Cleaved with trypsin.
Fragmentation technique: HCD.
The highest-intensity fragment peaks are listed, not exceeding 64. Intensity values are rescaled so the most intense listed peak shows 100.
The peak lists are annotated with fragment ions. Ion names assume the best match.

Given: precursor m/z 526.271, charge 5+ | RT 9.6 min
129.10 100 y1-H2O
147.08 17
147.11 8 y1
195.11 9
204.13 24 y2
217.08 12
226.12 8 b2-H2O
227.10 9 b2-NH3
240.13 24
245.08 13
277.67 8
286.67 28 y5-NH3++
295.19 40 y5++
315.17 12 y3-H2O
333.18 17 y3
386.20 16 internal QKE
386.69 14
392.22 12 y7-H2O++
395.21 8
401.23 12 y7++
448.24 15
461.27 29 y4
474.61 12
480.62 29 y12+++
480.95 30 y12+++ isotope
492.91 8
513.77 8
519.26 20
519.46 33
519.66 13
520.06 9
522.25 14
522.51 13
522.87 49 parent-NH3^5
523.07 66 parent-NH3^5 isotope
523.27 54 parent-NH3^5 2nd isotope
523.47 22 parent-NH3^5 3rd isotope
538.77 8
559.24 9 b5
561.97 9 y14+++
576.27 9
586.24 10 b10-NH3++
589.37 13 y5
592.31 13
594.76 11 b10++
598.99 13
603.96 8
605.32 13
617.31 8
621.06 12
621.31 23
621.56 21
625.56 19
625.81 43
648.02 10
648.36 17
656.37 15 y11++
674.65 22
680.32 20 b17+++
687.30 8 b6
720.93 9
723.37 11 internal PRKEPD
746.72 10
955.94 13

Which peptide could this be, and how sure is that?
KDEEGQKEEDKPRKEPDKKEGK (confidence 99%)

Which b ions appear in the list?
b5, b6, b10 and b17.

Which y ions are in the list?
y1, y2, y3, y4, y5, y7, y11, y12 and y14.